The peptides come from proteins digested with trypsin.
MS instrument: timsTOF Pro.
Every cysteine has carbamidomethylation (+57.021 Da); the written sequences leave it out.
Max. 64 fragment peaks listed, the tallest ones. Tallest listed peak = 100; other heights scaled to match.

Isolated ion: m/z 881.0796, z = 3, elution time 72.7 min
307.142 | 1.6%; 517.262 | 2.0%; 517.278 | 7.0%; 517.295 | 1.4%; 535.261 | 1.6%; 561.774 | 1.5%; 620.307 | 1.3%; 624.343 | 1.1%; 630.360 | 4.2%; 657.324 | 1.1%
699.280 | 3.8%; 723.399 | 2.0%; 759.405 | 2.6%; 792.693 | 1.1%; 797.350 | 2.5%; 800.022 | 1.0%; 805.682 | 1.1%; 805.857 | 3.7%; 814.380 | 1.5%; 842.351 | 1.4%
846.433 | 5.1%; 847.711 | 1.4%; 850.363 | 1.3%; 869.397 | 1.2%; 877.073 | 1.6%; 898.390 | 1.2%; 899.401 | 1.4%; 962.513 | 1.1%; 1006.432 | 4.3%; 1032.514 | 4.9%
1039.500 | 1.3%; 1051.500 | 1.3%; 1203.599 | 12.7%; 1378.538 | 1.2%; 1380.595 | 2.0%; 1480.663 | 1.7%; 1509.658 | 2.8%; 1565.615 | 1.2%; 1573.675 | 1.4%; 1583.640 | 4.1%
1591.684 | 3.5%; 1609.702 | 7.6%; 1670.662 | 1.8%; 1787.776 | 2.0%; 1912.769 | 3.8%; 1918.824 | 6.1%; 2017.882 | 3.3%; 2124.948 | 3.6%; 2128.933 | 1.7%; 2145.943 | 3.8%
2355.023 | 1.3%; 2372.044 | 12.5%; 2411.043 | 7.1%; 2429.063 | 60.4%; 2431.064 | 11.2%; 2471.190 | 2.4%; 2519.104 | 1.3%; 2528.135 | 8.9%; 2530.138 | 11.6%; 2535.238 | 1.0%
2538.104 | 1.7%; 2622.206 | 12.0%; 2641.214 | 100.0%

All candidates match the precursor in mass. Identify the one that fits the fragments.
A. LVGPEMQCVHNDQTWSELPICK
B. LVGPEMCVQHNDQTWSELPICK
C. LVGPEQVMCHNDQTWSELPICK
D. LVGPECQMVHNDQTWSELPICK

C, namely LVGPEQVMCHNDQTWSELPICK. Looking at matched b and y ions, we get 16 for A, 16 for B, 20 for C and 16 for D.

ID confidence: 99%
Interpreted peaks:
- 2641.214: precursor
- 2429.063: y20
- 2372.044: y19
- 2528.135: y21
- 1609.702: b14
- 2411.043: y20-H2O
- 517.278: y4
- 1918.824: y15
- 846.433: y7
- 1032.514: y8
- 1006.432: b17(2+)
- 630.360: y5
- 2145.943: y17
- 805.857: y13-NH3(2+)
- 2124.948: b18
- 1591.684: b14-H2O
- 2017.882: y16
- 759.405: y6
- 1380.595: b12
- 723.399: b7
- 1787.776: y14
- 2128.933: y17-NH3
- 307.142: y2
- 814.380: y13(2+)
- 2355.023: y19-NH3
- 898.390: b15(2+)